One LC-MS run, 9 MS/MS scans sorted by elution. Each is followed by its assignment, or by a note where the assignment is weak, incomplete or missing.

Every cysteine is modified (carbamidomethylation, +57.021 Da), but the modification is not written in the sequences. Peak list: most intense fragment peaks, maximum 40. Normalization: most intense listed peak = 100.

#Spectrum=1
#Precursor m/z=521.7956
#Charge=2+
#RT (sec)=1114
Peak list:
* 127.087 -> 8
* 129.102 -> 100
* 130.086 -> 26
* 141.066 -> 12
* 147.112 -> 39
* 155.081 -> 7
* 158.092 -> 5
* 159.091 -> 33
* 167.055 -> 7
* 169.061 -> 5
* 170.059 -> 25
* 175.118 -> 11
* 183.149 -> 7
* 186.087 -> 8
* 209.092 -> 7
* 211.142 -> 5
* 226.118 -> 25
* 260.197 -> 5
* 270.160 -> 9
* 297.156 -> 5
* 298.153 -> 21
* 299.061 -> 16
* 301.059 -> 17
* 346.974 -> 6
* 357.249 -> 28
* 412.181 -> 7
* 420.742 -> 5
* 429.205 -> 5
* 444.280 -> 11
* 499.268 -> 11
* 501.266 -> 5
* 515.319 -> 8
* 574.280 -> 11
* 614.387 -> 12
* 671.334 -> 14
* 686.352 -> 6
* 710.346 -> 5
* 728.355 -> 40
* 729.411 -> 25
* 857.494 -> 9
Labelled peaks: [(147.112, "y1 +K"), (260.197, "y2 +L"), (357.249, "y3 +P"), (444.280, "y4 +S"), (515.319, "y5 +A"), (614.387, "y6 +V"), (729.411, "y7 +D"), (857.494, "y8 +K"), (186.087, "b2 +AN"), (429.205, "b4 +KD"), (686.352, "b7 +VAS"), (129.102, "y1-H2O"), (130.086, "y1-NH3"), (420.742, "y8-NH3++"), (169.061, "b2-NH3"), (297.156, "b3-NH3"), (412.181, "b4-NH3"), (158.092, "a2")]
Suggested sequence: ANKDVASPLK
Assignment confidence: confident, 99%
Alternatives: none found
Modifications: none; Taxon: Mus musculus; Order not shown by the fragments: A1-N2

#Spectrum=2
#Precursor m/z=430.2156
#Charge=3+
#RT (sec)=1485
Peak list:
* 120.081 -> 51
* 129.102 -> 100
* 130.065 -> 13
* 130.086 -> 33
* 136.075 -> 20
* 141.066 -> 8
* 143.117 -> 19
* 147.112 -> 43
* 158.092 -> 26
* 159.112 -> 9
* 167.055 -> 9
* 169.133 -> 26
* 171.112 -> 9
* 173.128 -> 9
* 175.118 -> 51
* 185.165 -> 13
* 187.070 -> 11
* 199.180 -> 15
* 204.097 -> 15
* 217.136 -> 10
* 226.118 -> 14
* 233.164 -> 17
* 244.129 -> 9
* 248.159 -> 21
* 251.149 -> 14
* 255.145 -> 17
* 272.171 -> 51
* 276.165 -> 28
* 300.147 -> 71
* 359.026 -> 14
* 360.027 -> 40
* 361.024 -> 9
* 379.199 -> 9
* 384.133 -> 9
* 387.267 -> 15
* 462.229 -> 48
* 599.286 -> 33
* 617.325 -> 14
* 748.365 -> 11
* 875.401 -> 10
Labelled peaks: [(147.112, "y1 +K"), (248.159, "y2 +T"), (379.199, "y3 +M"), (875.401, "y7"), (171.112, "b2 +VA"), (129.102, "y1-H2O"), (130.086, "y1-NH3"), (143.117, "a2")]
Suggested sequence: VADKMDHLMTK
Assignment confidence: confident, 99%
Alternatives: none found
Modifications: none; Taxon: Mus musculus; Order not shown by the fragments: V1-A2, D3-K4, M5-L8

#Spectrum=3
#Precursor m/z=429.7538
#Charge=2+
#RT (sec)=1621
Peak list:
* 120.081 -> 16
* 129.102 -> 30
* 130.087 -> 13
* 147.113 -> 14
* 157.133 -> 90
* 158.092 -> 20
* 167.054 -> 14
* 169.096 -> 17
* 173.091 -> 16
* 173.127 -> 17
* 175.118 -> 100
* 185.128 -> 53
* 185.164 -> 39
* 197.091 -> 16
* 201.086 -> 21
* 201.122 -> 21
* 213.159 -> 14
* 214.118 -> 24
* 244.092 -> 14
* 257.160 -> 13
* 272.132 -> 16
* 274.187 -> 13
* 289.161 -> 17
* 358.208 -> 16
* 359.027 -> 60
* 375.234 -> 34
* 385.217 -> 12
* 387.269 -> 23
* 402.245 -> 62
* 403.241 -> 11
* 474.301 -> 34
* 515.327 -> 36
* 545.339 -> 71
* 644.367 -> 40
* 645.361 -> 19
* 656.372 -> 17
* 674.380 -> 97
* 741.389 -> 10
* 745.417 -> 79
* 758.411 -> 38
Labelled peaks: [(175.118, "y1 +R"), (274.187, "y2 +V"), (375.234, "y3 +T"), (474.301, "y4 +V"), (545.339, "y5 +A"), (674.380, "y6 +E"), (745.417, "y7 +A"), (185.128, "b2 +LA"), (158.092, "y1-NH3"), (257.160, "y2-NH3"), (358.208, "y3-NH3"), (656.372, "y6-H2O"), (157.133, "a2"), (173.091, "int(AE-CO)"), (173.127, "int(VT-CO)"), (201.086, "int(AE)"), (201.122, "int(VT)")]
Suggested sequence: LAEAVTVR
Assignment confidence: confident, 99%
Alternatives: none found
Modifications: none; Taxon: Mus musculus; Order not shown by the fragments: none
Apparently also in the isolation window: VNEILNR, charge 2, m/z 429.24; its peaks: b2 214.118, y2 289.161, y3 402.245, y4 515.327, y5 644.367, y6 758.411

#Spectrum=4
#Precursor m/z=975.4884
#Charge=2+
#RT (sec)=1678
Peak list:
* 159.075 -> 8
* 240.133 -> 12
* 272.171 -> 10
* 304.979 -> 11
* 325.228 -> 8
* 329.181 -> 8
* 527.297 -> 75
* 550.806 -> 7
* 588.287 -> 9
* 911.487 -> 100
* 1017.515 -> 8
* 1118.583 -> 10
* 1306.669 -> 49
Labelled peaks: [(527.297, "y5"), (1017.515, "y10"), (1118.583, "y11 +T"), (1306.669, "y13 +ST"), (159.075, "b2 +AS"), (329.181, "b4 +VA"), (240.133, "b3-H2O")]
Suggested sequence: ASVASEVSTTSSTSKPPTGR
Assignment confidence: fairly confident, 90%
Alternatives: none found
Modifications: none; Taxon: Mus musculus; Order not shown by the fragments: A1-S2, V3-A4, S5-V7, S8-T9, S11-K15, P16-R20

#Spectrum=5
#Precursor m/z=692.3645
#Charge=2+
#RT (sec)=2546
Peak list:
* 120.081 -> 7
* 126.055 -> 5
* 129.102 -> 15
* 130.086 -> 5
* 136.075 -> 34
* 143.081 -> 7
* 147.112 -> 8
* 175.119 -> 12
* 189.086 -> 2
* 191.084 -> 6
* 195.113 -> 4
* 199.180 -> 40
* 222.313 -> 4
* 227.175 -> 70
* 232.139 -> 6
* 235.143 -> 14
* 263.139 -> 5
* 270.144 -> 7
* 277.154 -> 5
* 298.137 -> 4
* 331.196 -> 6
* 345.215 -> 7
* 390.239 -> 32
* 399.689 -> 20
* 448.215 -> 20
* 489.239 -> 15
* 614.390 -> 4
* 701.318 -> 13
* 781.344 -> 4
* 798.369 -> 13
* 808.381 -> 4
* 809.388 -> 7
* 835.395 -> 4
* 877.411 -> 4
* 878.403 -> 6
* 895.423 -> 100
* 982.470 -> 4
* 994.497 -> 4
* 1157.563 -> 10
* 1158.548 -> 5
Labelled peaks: [(175.119, "y1 +R"), (232.139, "y2 +G"), (489.239, "y4 +QE"), (701.318, "y6 +PD"), (798.369, "y7 +P"), (399.689, "y7++"), (895.423, "y8 +P"), (448.215, "y8++"), (994.497, "y9 +V"), (1157.563, "y10 +Y"), (227.175, "b2 +II"), (390.239, "b3 +Y"), (781.344, "y7-NH3"), (877.411, "y8-H2O"), (878.403, "y8-NH3"), (199.180, "a2"), (195.113, "int(PP)"), (235.143, "int(YV-CO)"), (263.139, "int(YV)"), (277.154, "int(IY)"), (136.075, "imm. Y")]
Suggested sequence: IIYVPPPDQEGR
Assignment confidence: confident, 99%
Alternatives: none found
Modifications: none; Taxon: Mus musculus; Order not shown by the fragments: P7-D8, Q9-E10

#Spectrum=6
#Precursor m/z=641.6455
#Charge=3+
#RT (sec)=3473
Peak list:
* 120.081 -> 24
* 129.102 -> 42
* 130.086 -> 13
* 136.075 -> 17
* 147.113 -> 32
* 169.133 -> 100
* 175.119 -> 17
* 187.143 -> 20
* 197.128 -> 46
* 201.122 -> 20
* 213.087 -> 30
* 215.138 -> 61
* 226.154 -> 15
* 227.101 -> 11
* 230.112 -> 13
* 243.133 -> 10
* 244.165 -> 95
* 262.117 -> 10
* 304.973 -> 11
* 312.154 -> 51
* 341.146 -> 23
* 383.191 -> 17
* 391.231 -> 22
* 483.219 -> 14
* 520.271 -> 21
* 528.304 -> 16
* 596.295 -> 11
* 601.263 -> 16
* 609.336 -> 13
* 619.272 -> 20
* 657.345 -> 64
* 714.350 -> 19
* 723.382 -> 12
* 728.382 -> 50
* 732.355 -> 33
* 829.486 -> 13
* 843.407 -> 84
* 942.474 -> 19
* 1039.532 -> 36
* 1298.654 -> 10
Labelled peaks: [(147.113, "y1 +K"), (244.165, "y2 +P"), (391.231, "y3 +F"), (609.336, "y5 +FA"), (723.382, "y6 +N"), (596.295, "y10++"), (619.272, "b5"), (732.355, "b6 +I"), (129.102, "y1-H2O"), (130.086, "y1-NH3"), (226.154, "y2-H2O"), (601.263, "b5-H2O"), (714.350, "b6-H2O"), (341.146, "int(PDQ)"), (120.081, "imm. F")]
Suggested sequence: KMEETIPDQQNFAFPK
Assignment confidence: fairly confident, 90%
Alternatives: none found
Modifications: none; Taxon: Mus musculus; Order not shown by the fragments: K1-T5, P7-Q10, F12-A13
Apparently also in the isolation window: EIPVDAPWQAR, charge 2, m/z 641.33; its peaks: y1 175.119, b2 243.133, y5 657.345, y6 728.382, y7 843.407, y8 942.474, y9 1039.532

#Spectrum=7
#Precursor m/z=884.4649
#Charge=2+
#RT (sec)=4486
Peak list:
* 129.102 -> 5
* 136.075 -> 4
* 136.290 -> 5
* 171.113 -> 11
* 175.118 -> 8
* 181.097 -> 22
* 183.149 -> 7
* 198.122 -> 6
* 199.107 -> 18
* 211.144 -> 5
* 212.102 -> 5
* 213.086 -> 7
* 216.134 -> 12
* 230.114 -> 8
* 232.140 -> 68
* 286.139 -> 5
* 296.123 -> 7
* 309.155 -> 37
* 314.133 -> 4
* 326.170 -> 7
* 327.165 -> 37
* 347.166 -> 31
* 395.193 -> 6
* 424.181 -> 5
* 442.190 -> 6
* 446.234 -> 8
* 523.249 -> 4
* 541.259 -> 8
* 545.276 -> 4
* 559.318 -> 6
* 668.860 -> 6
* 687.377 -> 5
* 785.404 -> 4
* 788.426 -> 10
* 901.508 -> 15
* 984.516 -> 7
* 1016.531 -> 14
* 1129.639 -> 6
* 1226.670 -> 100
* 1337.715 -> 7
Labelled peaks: [(687.377, "y7"), (545.276, "b5"), (984.516, "b9")]
Suggested sequence: KMGLDPTQLPVGENGIV
Assignment confidence: tentative, 60%
Alternatives: none found

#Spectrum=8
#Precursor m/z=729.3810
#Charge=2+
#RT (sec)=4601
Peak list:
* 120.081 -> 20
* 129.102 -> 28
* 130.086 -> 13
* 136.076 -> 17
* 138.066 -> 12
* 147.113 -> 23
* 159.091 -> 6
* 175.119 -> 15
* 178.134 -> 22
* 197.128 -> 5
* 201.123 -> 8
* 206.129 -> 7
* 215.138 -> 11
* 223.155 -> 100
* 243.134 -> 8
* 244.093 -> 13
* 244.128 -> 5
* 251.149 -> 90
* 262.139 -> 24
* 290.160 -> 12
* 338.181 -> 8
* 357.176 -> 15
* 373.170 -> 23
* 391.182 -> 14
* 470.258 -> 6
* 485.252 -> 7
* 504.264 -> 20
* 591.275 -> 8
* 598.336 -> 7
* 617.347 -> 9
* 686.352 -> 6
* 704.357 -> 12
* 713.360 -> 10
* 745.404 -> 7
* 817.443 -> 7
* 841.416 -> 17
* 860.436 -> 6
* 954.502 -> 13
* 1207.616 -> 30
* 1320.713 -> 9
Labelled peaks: [(147.113, "y1 +K"), (262.139, "y2 +D"), (391.182, "y3 +E"), (504.264, "y4 +I"), (617.347, "y5 +L"), (745.404, "y6 +Q"), (860.436, "y7 +D"), (1207.616, "y10 +SFI"), (1320.713, "y11 +L"), (251.149, "b2 +HL"), (338.181, "b3 +S"), (485.252, "b4 +F"), (598.336, "b5 +I"), (713.360, "b6 +D"), (841.416, "b7 +Q"), (954.502, "b8 +L"), (129.102, "y1-H2O"), (130.086, "y1-NH3"), (244.128, "y2-H2O"), (373.170, "y3-H2O"), (223.155, "a2"), (201.123, "int(LS)"), (215.138, "int(IE-CO)"), (243.134, "int(IE)"), (244.093, "int(DQ)"), (357.176, "int(IDQ)"), (470.258, "int(IDQL)"), (120.081, "imm. F")]
Suggested sequence: HLSFIDQLIEDK
Assignment confidence: confident, 99%
Alternatives: none found
Modifications: none; Taxon: Mus musculus; Order not shown by the fragments: none

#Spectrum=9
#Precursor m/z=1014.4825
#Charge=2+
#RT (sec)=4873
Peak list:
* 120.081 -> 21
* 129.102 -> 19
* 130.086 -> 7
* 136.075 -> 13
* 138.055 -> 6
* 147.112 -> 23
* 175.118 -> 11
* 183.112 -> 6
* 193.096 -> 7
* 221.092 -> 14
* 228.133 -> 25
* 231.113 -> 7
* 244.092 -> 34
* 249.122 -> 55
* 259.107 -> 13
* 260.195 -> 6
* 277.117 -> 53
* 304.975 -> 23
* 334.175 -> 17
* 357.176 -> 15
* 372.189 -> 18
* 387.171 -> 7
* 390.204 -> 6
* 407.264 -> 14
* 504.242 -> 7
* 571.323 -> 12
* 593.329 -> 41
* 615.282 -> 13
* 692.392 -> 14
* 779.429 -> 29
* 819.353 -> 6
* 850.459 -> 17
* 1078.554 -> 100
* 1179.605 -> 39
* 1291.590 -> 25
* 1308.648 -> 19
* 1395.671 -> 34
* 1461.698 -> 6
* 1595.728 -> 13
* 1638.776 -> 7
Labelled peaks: [(147.112, "y1 +K"), (260.195, "y2 +L"), (407.264, "y3 +F"), (593.329, "y5 +GE"), (692.392, "y6 +V"), (779.429, "y7 +S"), (850.459, "y8 +A"), (1078.554, "y10 +PM"), (1179.605, "y11 +T"), (1308.648, "y12 +E"), (1395.671, "y13 +S"), (1638.776, "y15 +NE"), (277.117, "b2 +EF"), (390.204, "b3 +L"), (504.242, "b4 +N"), (129.102, "y1-H2O"), (130.086, "y1-NH3"), (259.107, "b2-H2O"), (372.189, "b3-H2O"), (615.282, "b5-H2O"), (249.122, "a2"), (228.133, "int(LN)"), (244.092, "int(NE)"), (357.176, "int(LNE)"), (387.171, "int(PMAS)"), (120.081, "imm. F")]
Suggested sequence: EFLNESETPMASVGEFLK
Assignment confidence: confident, 99%
Alternatives: none found
Modifications: none; Taxon: Mus musculus; Order not shown by the fragments: E1-F2, P9-M10, G14-E15

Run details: In terms of species, the sample is from Mus musculus. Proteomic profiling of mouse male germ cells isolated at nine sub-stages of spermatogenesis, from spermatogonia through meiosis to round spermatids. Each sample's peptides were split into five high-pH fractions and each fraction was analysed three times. The sample: material: male germ cells; fraction: fraction 2. Proteolysis was carried out with trypsin. The instrument in this experiment was Q Exactive HF; ions were fragmented by HCD.